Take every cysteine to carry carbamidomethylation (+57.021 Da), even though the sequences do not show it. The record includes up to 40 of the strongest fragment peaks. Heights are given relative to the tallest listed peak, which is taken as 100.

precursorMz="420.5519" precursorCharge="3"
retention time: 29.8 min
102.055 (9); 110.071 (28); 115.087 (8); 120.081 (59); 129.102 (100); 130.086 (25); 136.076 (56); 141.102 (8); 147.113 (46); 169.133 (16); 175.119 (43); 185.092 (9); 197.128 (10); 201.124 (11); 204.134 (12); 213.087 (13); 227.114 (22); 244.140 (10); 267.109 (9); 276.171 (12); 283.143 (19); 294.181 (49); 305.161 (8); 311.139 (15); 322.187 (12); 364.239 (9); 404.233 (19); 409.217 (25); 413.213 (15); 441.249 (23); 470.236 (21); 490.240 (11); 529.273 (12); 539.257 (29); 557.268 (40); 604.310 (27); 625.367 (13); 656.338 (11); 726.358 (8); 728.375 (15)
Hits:
- SRPESVYFFK (prob. 99%)
Modifications: none | Theoretical neutral mass: 1258.6346 Da | Error: -0.6 ppm | Neutral mass: 1258.634 Da | Order not fixed by the main ion series: S1-R2, P3-E4
Ion assignments:
102.055 (9) (imm. E); 110.071 (28) (none); 115.087 (8) (none); 120.081 (59) (imm. F); 129.102 (100) (y1-18); 130.086 (25) (y1-17); 136.076 (56) (imm. Y); 141.102 (8) (none); 147.113 (46) (y1); 169.133 (16) (none); 175.119 (43) (none); 185.092 (9) (none); 197.128 (10) (none); 201.124 (11) (none); 204.134 (12) (none); 213.087 (13) (none); 227.114 (22) (b2-17); 244.140 (10) (b2); 267.109 (9) (none); 276.171 (12) (y2-18); 283.143 (19) (int(YF-28)); 294.181 (49) (y2); 305.161 (8) (none); 311.139 (15) (int(YF)); 322.187 (12) (none); 364.239 (9) (none); 404.233 (19) (none); 409.217 (25) (none); 413.213 (15) (none); 441.249 (23) (y3); 470.236 (21) (b4); 490.240 (11) (none); 529.273 (12) (a5); 539.257 (29) (b5-18); 557.268 (40) (b5); 604.310 (27) (y4); 625.367 (13) (none); 656.338 (11) (b6); 726.358 (8) (none); 728.375 (15) (none)

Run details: Digestion of the proteins employed trypsin. What were the spectra measured on? Q Exactive HF-X.